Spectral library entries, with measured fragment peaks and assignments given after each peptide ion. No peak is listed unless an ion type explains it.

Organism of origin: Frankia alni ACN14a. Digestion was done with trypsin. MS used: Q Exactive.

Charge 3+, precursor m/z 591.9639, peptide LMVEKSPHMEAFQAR
- 175.1191, 49 y1
- 203.1213, 19 int MV-CO
- 217.1370, 100 a2
- 231.1149, 9 int MV
- 235.1207, 11 int PH
- 245.1319, 50 b2
- 444.2455, 20 int VEKS
- 495.2354, 44 y8^2
- 510.5904, 11 y13^3
- 521.2847, 15 y4
- 543.7609, 40 y9^2
- 587.2772, 16 y10^2
- 651.3248, 32 y11^2
- 706.8394, 22 y12-H2O^2
- 715.8461, 35 y12^2
- 721.3641, 49 y6
- 765.3793, 56 y13^2
- 830.8975, 18 y14^2
- 852.4022, 59 y7
- 989.4622, 16 y8
- 1086.5150, 79 y9
- 1173.5461, 24 y10
Est. probability: 99%

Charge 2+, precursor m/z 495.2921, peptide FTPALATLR
- 70.0659, 66 immonium P
- 86.0972, 100 immonium L/I
- 120.0812, 38 immonium F
- 141.1024, 41 int PA-CO
- 155.0821, 6 int AT-H2O
- 157.1338, 28 int AL-CO
- 158.0926, 6 y1-NH3
- 169.0974, 38 int PA
- 173.0924, 11 int AT
- 175.1191, 30 y1
- 185.1284, 11 int AL
- 221.1285, 31 a2
- 249.1231, 9 b2
- 282.1815, 6 int PAL
- 288.2031, 5 y2
- 371.2350, 40 y7^2
- 460.2890, 19 y4
- 573.3740, 31 y5
- 644.4108, 24 y6
- 741.4622, 38 y7
Est. probability: 99%

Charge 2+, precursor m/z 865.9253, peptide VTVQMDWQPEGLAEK
- 129.1021, 5 y1-H2O
- 130.0861, 3 y1-NH3
- 147.1129, 6 y1
- 159.0918, 7 immonium W
- 173.1286, 16 a2
- 183.1130, 16 b2-H2O
- 201.1235, 25 b2
- 227.1030, 2 int PE
- 228.1343, 24 int VQ
- 232.1113, 2 int QM-CO
- 258.1455, 5 y2-H2O
- 260.1054, 4 int QM
- 276.1560, 5 y2
- 282.1812, 20 b3-H2O
- 284.1267, 3 int PEG
- 302.1129, 3 int DW
- 315.1458, 5 int WQ
- 329.1820, 10 y3-H2O
- 347.1927, 15 y3
- 375.1331, 7 int QMD
- 397.2081, 4 int PEGL
- 410.2384, 2 b4-H2O
- 428.2503, 8 b4
- 430.1722, 2 int DWQ
- 460.2821, 3 y4
- 468.2472, 5 int PEGLA
- 474.2032, 4 int VQMD
- 517.2981, 16 y5
- 559.2925, 3 b5
- 561.2109, 4 int QMDW
- 597.2871, 8 int PEGLAE
- 674.3173, 3 b6
- 707.3281, 10 y12-H2O^2
- 725.3826, 7 y7-H2O
- 743.3943, 100 y7
- 853.4433, 6 y8-H2O
- 854.4272, 18 y8-NH3
- 871.4573, 7 y8
- 1057.5320, 21 y9
- 1172.5602, 25 y10
- 1303.5999, 29 y11
- 1414.6333, 9 y12-NH3
- 1431.6595, 7 y12
- 1530.7385, 3 y13
Est. probability: 99%

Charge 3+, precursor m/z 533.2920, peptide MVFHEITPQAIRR
- 120.0811, 43 immonium F
- 175.1191, 64 y1
- 203.1214, 77 a2
- 215.1375, 10 int IT
- 231.1169, 29 b2
- 257.1387, 13 int FH-CO
- 267.1064, 9 int HE
- 285.1342, 32 int FH
- 362.2133, 8 y6-NH3^2
- 370.7293, 20 y6^2
- 407.5666, 76 y10^3
- 414.1766, 15 int FHE
- 421.2527, 10 y7^2
- 456.5896, 41 y11^3
- 477.7952, 32 y8^2
- 527.2850, 8 precursor-H2O^3
- 542.3168, 100 y9^2
- 610.8466, 66 y10^2
- 684.3808, 85 y11^2
- 723.4249, 11 y6-NH3
- 733.9152, 15 y12^2
- 740.4474, 11 y6
Est. probability: 99%

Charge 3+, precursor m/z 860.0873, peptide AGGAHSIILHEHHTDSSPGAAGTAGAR
- 366.1878, 16 y9^2
- 394.1834, 28 b5
- 481.2156, 41 b6
- 594.3017, 11 b7
- 678.3127, 10 y15^2
- 680.8458, 15 b13^2
- 707.3830, 16 b8
- 731.3840, 10 y9
- 788.8897, 12 b15^2
- 820.4691, 13 b9
- 828.4344, 85 y10
- 854.0856, 43 precursor-H2O^3
- 854.4212, 100 precursor-NH3^3
- 879.8953, 16 y18^2
- 915.4664, 14 y11
- 936.4422, 13 y19^2
- 983.9905, 10 y20-H2O^2
- 984.4797, 9 y12-H2O
- 992.9868, 29 y20^2
- 1002.4980, 45 y12
- 1049.5221, 11 y21^2
- 1084.0250, 10 y22-H2O^2
- 1086.5719, 12 b11
- 1093.0454, 48 y22^2
- 1117.5269, 34 y13
- 1218.5680, 77 y14
- 1223.6172, 16 b12
- 1355.6324, 29 y15
Est. probability: 99%